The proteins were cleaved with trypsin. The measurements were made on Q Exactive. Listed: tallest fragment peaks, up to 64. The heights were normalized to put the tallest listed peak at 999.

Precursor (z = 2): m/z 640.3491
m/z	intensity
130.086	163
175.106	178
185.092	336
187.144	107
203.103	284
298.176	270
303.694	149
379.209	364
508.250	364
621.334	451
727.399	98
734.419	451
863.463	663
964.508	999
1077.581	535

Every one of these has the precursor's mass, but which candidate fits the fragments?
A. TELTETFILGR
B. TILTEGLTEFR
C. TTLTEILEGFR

C, TTLTEILEGFR. Per candidate, the matched b and y ions number 0 for A, 0 for B and 7 for C.

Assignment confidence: high
Peak labels:
* 379.209 = y3
* 508.250 = y4
* 621.334 = y5
* 734.419 = y6
* 863.463 = y7
* 964.508 = y8
* 203.103 = b2
* 185.092 = b2-H2O
* 298.176 = b3-H2O
* 175.106 = a2